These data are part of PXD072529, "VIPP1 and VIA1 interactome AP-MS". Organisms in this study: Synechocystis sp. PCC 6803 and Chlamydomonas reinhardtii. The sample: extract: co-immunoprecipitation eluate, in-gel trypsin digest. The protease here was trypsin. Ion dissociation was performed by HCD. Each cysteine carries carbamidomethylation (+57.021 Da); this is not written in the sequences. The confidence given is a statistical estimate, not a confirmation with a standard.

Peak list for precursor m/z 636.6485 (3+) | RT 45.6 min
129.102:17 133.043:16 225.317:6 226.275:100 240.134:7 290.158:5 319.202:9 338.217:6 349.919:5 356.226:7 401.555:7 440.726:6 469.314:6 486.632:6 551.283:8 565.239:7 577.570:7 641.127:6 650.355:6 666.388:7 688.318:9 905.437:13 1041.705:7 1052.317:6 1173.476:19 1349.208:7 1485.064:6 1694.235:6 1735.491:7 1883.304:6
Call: LNKLPAAACGDM[Oxidation]VM[Oxidation]ASVK (prob. 90%)
Mods: oxidation on M12 and oxidation on M14; Chemical formula: C79H138N22O26S3; Monoisotopic mass: 1906.9315 Da; Intensity explained: 29%; Bond coverage: 6 of 17; Taxon: Chlamydomonas reinhardtii; Measured neutral mass: 1906.924 Da; Residues whose order the peaks leave open: L1-K3, P5-A6, C9-M12, M14-K18
Assignments:
m/z 129.102: y1-H2O
m/z 133.043: imm(C(cam))
m/z 319.202: b6^2+
m/z 338.217: b3-H2O
m/z 356.226: b3
m/z 469.314: b4
m/z 551.283: y5
m/z 565.239: y10^2+
m/z 650.355: y6
m/z 905.437: y9-CH4SO